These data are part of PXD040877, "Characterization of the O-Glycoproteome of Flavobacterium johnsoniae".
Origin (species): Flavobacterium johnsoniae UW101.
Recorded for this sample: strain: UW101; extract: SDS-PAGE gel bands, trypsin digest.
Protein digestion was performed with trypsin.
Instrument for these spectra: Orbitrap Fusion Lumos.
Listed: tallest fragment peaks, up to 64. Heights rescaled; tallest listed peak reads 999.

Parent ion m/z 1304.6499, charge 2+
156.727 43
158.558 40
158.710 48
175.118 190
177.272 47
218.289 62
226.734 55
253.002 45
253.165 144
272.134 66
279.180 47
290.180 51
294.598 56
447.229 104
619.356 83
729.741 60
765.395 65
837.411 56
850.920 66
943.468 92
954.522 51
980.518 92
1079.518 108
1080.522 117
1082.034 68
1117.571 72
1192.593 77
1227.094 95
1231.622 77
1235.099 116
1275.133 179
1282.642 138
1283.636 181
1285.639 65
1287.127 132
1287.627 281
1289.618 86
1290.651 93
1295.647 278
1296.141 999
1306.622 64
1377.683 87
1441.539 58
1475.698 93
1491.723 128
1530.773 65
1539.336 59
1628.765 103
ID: (+26)-IRLTGSYYHNANLGNANIYSANR 75%
Peak identities: 175.118 = y1, 272.134 = y2-NH3, 279.180 = b2-NH3, 447.229 = y4, 765.395 = b13++, 837.411 = y7, 850.920 = b15++, 943.468 = b17++, 980.518 = b8, 1079.518 = y10, 1080.522 = y10 isotope, 1117.571 = b9, 1192.593 = y11, 1231.622 = b10, 1235.099 = y22++, 1285.639 = b11-NH3, 1289.618 = y12-NH3, 1295.647 = prec-H2O++, 1296.141 = prec-NH3++, 1377.683 = y13, 1491.723 = y14, 1628.765 = y15